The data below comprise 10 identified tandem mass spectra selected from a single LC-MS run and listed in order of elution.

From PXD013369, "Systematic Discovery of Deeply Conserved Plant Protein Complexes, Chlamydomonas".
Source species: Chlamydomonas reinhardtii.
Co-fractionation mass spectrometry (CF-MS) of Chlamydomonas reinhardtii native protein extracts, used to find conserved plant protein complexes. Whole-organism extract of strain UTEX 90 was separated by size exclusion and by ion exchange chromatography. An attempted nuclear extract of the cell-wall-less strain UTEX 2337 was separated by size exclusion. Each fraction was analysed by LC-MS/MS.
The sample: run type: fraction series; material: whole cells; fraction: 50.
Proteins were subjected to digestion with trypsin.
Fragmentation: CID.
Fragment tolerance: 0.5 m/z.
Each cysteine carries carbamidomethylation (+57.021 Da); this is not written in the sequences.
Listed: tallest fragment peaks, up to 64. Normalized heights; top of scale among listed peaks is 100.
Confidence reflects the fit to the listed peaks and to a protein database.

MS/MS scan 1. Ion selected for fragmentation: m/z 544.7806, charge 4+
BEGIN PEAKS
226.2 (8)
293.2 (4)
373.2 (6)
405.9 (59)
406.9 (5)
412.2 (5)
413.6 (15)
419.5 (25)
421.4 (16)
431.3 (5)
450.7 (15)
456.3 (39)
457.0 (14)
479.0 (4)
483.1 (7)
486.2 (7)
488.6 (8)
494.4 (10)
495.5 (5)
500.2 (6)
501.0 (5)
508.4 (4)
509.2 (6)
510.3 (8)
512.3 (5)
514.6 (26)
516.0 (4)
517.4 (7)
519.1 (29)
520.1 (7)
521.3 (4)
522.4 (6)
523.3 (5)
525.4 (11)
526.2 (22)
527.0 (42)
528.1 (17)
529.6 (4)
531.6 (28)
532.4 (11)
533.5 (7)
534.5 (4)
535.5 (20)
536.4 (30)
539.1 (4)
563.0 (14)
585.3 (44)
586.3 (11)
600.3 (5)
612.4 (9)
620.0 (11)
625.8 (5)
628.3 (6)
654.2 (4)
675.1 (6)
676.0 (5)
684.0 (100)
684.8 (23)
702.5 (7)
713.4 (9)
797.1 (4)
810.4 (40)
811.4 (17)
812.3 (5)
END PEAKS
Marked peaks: y3 at 373.2; y5 at 585.3; y7 at 810.4; y7^2 at 405.9; y9^2 at 527.0; b6 at 600.3; b8^2 at 421.4; b11^2 at 563.0; b13^2 at 684.0; b13^3 at 456.3; b15^3 at 531.6; y11^2 or b12^2 at 620.0; y6 or b7 at 713.4; y5 13C at 586.3; y7 13C at 811.4
Likeliest peptide: TRGVGELKPGENQPQPDPEK, 90%

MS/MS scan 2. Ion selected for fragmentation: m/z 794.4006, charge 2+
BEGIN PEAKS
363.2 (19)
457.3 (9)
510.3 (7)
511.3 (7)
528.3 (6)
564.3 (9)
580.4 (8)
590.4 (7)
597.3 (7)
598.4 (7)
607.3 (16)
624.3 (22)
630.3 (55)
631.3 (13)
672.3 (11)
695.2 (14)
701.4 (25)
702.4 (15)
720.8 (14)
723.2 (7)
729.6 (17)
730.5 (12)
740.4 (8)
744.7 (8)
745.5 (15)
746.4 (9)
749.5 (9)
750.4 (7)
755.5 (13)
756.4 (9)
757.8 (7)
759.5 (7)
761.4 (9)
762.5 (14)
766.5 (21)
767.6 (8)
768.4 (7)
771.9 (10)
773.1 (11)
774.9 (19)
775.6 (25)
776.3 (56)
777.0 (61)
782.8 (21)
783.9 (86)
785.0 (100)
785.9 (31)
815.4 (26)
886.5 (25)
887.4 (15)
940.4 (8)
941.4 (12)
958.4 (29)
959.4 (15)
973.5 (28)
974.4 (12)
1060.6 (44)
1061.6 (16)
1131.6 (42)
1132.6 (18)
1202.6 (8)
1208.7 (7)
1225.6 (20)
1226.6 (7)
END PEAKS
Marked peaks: y3 at 363.2; y6 at 630.3; y7 at 701.4; y8 at 815.4; y9 at 886.5; y10 at 973.5; y11 at 1060.6; y12 at 1131.6; y13 at 1202.6; b5 at 457.3; b6 at 528.3; b11 at 958.4; b14 at 1225.6; b6-H2O at 510.3; b6-NH3 at 511.3; b7-H2O at 597.3; b11-H2O at 940.4; b11-NH3 at 941.4; b14-NH3 at 1208.7; p-H2O^2 at 785.0; y6 13C at 631.3; b11 13C at 959.4; y10 13C at 974.4; y11 13C at 1061.6; y12 13C at 1132.6; b14 13C at 1226.6
Likeliest peptide: IANSAASSANAPAVTDK, 99%

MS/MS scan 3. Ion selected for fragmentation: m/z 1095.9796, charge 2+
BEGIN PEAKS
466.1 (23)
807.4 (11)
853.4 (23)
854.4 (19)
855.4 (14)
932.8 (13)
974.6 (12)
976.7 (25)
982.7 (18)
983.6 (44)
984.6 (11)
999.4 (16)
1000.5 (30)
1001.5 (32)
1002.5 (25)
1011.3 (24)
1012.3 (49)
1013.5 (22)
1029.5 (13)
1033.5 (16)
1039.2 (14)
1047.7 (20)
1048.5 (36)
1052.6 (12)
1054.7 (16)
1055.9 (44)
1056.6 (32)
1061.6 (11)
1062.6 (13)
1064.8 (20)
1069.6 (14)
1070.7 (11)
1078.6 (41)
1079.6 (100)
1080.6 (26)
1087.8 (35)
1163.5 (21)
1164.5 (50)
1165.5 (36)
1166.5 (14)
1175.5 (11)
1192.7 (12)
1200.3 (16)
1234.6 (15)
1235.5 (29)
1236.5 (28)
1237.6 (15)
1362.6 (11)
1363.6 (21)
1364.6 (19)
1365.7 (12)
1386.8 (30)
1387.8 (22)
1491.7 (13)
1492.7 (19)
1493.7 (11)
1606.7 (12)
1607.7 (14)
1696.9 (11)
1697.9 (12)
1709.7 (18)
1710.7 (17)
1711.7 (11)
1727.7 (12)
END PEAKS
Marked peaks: y3 at 466.1; y6 at 853.4; y7 at 1000.5; y8 at 1163.5; y9 at 1234.6; y10 at 1362.6; y15^2 at 982.7; b9-NH3 at 1011.3
Likeliest peptide: QVTQEDQQAYM[Oxidation]CNLYQR, 90%

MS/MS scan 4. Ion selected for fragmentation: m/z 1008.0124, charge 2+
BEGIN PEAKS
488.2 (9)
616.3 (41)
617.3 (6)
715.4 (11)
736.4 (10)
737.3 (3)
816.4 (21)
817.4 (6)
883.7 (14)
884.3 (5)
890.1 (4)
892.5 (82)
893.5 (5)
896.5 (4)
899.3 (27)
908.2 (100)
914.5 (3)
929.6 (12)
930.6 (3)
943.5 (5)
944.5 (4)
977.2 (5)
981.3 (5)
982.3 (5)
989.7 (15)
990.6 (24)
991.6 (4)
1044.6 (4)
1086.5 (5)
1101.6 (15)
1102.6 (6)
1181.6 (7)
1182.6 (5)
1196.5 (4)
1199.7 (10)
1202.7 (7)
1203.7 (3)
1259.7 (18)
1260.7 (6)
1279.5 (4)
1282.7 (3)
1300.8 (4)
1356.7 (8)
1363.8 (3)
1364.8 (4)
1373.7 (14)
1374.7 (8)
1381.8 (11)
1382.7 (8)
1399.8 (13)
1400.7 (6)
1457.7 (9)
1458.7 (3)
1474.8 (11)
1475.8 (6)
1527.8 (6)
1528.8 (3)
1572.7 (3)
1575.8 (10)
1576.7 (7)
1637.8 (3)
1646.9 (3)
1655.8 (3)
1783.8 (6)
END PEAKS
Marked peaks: y6 at 488.2; y8 at 616.3; y9 at 715.4; y10 at 816.4; y11 at 929.6; y12 at 1044.6; y13 at 1101.6; y14 at 1202.7; y15 at 1259.7; y16 at 1373.7; y17 at 1474.8; y18 at 1575.8; y19 at 1646.9; y21^2 at 908.2; b10 at 914.5; b12 at 1086.5; b13 at 1199.7; b15 at 1399.8; b17 at 1527.8; b19 at 1655.8; b21 at 1783.8; y16-NH3 at 1356.7; y17-NH3 at 1457.7; b10-H2O at 896.5; b13-H2O at 1181.6; b14-H2O at 1282.7; b15-H2O at 1381.8; b19-H2O at 1637.8; a11 at 943.5; y8 13C at 617.3; y10 13C at 817.4; y11 13C at 930.6; y13 13C at 1102.6; y14 13C at 1203.7; y15 13C at 1260.7; y16 13C at 1374.7; b15 13C at 1400.7; y17-NH3 13C at 1458.7; y17 13C at 1475.8; b17 13C at 1528.8; y18 13C at 1576.7
Likeliest peptide: ISPAATTNGTGDITVGAGAGAGR, 99%

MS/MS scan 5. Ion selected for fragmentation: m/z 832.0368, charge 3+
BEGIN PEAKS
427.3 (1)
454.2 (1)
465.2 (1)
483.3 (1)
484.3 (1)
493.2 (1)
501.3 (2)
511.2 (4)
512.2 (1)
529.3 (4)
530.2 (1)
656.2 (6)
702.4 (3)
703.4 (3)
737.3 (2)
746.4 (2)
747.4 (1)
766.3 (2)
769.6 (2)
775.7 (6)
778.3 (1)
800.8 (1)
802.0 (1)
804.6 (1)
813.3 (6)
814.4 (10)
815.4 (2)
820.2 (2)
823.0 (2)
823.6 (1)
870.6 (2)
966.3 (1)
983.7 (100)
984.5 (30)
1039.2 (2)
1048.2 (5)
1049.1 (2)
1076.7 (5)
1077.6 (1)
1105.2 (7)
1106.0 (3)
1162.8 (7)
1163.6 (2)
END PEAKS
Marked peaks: y16^2 at 870.6; y18^2 at 983.7; y18^3 at 656.2; y19^2 at 1048.2; y20^2 at 1076.7; y21^2 at 1105.2; y22^2 at 1162.8; y22^3 at 775.7; b6 at 529.3; b6-H2O at 511.2; b6-H2O 13C at 512.2
Likeliest peptide: GLDGGEPEDEEEEAAAEHVQVAGR, 90%

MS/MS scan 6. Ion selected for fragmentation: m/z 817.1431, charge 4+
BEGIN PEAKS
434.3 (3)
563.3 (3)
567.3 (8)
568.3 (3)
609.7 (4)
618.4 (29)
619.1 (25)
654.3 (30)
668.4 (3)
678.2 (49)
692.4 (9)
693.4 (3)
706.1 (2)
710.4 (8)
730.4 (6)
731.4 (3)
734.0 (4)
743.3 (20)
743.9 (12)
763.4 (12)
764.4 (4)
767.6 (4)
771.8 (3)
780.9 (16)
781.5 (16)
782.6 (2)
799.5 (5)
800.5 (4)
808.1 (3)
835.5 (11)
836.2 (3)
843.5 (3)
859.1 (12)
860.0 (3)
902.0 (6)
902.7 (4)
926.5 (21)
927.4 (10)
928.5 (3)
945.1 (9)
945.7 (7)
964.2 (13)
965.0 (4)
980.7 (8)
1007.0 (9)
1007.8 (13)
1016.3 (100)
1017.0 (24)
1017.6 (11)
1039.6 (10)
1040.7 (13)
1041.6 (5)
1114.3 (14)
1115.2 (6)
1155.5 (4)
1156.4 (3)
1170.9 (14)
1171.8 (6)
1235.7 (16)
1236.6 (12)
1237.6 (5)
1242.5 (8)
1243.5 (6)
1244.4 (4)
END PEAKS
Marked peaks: y4 at 434.3; y5 at 563.3; y6 at 692.4; y7 at 763.4; y8 at 926.5; y9 at 1039.6; y11 at 1235.7; y11^2 at 618.4; b20^2 at 980.7; b21^2 at 1016.3; b22^3 at 710.4; b23^2 at 1114.3; b23^3 at 743.3; b24^2 at 1170.9; b24^3 at 780.9; b26^3 at 859.1; b28^3 at 945.1; b31^3 at 1040.7; b20^3 or y12^2 at 654.3; b21-H2O^2 or b30^3 at 1007.0; y6 13C at 693.4; y7 13C at 764.4; y8 13C at 927.4; y11 13C at 1236.6
Likeliest peptide: DRDGVGHNIDFHAVTGPGGGAPVLYAEEGETK, 90%

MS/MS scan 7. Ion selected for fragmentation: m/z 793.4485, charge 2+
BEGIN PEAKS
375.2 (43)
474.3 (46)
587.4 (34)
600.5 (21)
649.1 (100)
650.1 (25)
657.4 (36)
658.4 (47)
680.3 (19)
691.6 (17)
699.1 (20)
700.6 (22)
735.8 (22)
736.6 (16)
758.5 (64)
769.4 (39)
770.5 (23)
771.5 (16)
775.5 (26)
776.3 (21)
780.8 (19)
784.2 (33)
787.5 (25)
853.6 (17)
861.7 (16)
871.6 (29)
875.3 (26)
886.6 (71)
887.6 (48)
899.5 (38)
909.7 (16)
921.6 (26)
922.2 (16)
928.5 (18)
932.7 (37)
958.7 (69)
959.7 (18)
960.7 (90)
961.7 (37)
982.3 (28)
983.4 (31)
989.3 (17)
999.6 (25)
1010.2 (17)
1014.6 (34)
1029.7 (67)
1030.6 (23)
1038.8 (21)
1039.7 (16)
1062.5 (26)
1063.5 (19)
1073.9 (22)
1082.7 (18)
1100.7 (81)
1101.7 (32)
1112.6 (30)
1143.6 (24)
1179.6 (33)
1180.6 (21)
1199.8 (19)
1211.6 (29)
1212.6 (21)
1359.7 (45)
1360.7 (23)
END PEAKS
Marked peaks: y6 at 657.4; y7 at 758.5; y8 at 871.6; y9 at 958.7; y10 at 1029.7; y11 at 1100.7; y12 at 1199.8; y14^2 at 700.6; y8-H2O at 853.6; y11-H2O at 1082.7; y5 or y12^2 at 600.5; p-H2O^2 at 784.2; y9 13C at 959.7; y10 13C at 1030.6; y11 13C at 1101.7
Likeliest peptide: DAAEVAASLTGLALKR, 99%

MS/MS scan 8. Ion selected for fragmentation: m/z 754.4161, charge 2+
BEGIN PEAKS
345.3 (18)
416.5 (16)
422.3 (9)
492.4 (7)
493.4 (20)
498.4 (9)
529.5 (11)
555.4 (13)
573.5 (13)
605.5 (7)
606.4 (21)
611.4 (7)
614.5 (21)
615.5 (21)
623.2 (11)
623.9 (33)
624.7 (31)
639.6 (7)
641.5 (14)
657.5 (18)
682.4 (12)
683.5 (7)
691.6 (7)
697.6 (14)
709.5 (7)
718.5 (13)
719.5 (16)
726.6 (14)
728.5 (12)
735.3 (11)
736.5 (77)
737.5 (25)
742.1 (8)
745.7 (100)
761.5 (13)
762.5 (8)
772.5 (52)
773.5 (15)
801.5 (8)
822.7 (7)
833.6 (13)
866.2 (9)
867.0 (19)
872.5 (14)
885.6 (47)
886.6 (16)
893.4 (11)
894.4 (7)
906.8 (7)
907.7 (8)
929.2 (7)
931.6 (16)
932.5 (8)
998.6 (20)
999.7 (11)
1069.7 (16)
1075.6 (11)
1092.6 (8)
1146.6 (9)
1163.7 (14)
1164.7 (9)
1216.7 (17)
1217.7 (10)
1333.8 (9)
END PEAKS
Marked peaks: y3 at 345.3; y4 at 416.5; y5 at 529.5; y6 at 657.5; y7 at 772.5; y8 at 885.6; y9 at 998.6; y10 at 1069.7; y11 at 1216.7; b5 at 623.2; b6 at 736.5; b9 at 1092.6; b10 at 1163.7; b12 at 1333.8; y6-H2O at 639.6; b3-NH3 at 422.3; b4-H2O at 492.4; b5-H2O at 605.5; b5-NH3 at 606.4; b6-H2O at 718.5; b6-NH3 at 719.5; b7-H2O at 833.6; b9-NH3 at 1075.6; b10-NH3 at 1146.6; p-H2O^2 at 745.7; b6 13C at 737.5; y7 13C at 773.5; y8 13C at 886.6; y9 13C at 999.7; b10 13C at 1164.7; y11 13C at 1217.7
Likeliest peptide: QYFALLDQLAGLR, 99%

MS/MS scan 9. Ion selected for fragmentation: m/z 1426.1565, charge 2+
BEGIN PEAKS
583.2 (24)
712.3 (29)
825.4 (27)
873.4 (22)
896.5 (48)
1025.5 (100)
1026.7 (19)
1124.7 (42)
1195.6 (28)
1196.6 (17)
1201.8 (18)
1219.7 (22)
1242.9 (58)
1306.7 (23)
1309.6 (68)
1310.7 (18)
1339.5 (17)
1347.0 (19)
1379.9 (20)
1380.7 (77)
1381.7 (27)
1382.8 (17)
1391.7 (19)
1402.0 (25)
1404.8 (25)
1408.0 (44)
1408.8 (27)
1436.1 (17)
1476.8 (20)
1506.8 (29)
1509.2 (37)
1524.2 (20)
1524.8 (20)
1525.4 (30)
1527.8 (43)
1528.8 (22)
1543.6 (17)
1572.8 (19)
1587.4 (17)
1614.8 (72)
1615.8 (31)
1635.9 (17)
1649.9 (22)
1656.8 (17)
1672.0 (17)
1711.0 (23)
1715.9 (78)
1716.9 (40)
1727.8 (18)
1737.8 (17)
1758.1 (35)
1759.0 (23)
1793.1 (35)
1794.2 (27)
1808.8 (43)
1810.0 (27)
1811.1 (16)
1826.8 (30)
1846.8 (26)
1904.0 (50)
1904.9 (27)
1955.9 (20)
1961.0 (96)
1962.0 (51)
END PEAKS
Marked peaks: y5 at 583.2; y6 at 712.3; y7 at 825.4; y8 at 896.5; y9 at 1025.5; y10 at 1124.7; y11 at 1195.6; y12 at 1309.6; y13 at 1380.7; y14 at 1527.8; y15 at 1614.8; y16 at 1715.9; y17 at 1846.8; y18 at 1904.0; y19 at 1961.0; b17 at 1656.8; b18 at 1727.8; b19 at 1826.8; b20 at 1955.9; y24-H2O^2 at 1201.8; b9-H2O at 873.4; b13-H2O at 1219.7; b14-H2O at 1306.7; b16-H2O at 1524.8; b19-H2O at 1808.8; y9 13C at 1026.7; y11 13C at 1196.6; y12 13C at 1310.7; y13 13C at 1381.7; y14 13C at 1528.8; y15 13C at 1615.8; y16 13C at 1716.9; b19-H2O 13C at 1810.0; y18 13C at 1904.9; y19 13C at 1962.0
Likeliest peptide: CGTLVGTAMGGMTSFANAVEALETSGYR, 99%

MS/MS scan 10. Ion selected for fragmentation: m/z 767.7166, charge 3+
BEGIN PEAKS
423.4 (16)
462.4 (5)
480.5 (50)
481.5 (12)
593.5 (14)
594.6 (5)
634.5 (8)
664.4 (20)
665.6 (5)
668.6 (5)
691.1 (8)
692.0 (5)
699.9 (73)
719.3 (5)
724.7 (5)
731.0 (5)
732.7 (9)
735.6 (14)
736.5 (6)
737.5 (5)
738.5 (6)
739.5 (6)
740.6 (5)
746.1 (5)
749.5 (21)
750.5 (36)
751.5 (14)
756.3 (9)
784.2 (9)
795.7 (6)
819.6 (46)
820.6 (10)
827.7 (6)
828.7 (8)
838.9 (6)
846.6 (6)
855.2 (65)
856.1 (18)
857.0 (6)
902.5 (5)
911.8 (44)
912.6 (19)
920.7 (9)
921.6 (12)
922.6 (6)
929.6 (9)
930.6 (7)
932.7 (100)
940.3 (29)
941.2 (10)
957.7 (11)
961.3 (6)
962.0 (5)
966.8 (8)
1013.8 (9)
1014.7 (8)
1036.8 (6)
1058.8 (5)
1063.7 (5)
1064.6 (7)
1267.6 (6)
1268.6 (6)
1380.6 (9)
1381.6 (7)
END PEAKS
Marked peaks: y3 at 423.4; y4 at 480.5; y5 at 593.5; y6 at 664.4; y7 at 735.6; y8 at 921.6; y17^2 at 966.8; y19^2 at 1058.8; b12 at 1267.6; b12^2 at 634.5; b13 at 1380.6; b13^2 at 691.1; b14^2 at 784.2; b15^2 at 819.6; b16^2 at 855.2; b17^2 at 911.8; b18^2 at 940.3; b19^2 at 1013.8; y4-H2O at 462.4; y17-H2O^2 at 957.7; y4 13C at 481.5; y5 13C at 594.6; y6 13C at 665.6; y7 13C at 736.5; y8 13C at 922.6; b13 13C at 1381.6
Likeliest peptide: GQAISADNEFYAIWAALGFTR, 99%